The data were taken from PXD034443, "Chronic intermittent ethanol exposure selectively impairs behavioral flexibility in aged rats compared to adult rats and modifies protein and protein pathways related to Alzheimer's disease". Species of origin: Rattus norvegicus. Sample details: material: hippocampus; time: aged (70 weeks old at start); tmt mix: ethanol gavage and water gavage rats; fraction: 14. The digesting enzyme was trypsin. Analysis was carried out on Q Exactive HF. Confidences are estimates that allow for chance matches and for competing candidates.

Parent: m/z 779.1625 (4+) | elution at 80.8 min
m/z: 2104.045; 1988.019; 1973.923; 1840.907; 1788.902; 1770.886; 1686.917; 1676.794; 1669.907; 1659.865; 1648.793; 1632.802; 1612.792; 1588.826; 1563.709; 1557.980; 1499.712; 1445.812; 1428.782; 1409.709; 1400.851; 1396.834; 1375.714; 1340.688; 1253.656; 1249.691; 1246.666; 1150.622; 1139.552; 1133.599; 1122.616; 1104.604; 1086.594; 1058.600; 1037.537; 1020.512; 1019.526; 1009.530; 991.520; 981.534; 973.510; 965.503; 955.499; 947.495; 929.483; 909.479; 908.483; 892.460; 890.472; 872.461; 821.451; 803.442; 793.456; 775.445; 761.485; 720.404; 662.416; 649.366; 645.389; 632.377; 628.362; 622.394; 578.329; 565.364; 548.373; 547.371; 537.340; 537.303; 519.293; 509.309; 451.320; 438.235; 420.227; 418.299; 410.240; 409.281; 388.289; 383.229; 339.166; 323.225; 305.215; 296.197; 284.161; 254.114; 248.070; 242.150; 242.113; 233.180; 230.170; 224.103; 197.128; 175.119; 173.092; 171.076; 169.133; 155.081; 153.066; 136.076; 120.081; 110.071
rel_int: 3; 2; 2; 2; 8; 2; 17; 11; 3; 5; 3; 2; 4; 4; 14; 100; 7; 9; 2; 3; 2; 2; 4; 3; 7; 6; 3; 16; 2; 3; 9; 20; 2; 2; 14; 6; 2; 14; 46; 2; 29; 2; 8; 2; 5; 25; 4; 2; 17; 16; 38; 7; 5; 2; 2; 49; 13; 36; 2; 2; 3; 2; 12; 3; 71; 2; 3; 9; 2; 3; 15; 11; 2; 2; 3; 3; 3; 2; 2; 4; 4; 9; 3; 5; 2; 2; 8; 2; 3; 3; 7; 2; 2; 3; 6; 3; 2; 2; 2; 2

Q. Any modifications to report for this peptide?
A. Yes. To report: a TMTpro tag on the N-terminus, carbamidomethylation on C1, carbamidomethylation on C21 and a TMTpro tag on K24.

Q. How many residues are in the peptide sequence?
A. Residue count: 24.

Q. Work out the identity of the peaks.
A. int(PG) 155.081 | int(PV-CO) 169.133 | int(AT) 173.092 | int(PV) 197.128 | int(SPG-H2O) 224.103 | int(SPG) 242.113 | int(LQ) 242.150 | int(SC[+57.0215]) 248.070 | int(SPV) 284.161 | int(PVV) 296.197 | tag ion 305.215 | int(PGSP) 339.166 | int(SPVV) 383.229 | int(PVVL) 409.281 | int(PGSPV) 438.235 | y1 451.320 | int(PGSPVV) 537.303 | int(PVVLQ) 537.340 | y2 548.373 | b2 578.329 | y3-NH3 645.389 | b3 649.366 | y3 662.416 | b4 720.404 | a5 793.456 | b5-H2O 803.442 | b5 821.451 | b6-H2O 890.472 | y5-NH3 892.460 | b6 908.483 | y5 909.479 | a7 981.534 | b7-H2O 991.520 | b7 1009.530 | y6-H2O 1019.526 | y6-NH3 1020.512 | y6 1037.537 | b8-H2O 1104.604 | b8 1122.616 | y7-NH3 1133.599 | y7 1150.622 | y8 1249.691 | b9 1253.656 | b10 1340.688 | b11-H2O 1409.709 | y10-NH3 1428.782 | y10 1445.812 | y13 1686.917

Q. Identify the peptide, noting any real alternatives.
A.
1. [+304.2071]-C[+57.0215]LAATSTLMSSPGSPVVLQSC[+57.0215]NPK[+304.2071] 0.98

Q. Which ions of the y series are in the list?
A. y1, y2, y3, y5, y6, y7, y8, y10 and y13.

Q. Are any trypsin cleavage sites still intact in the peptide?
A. No.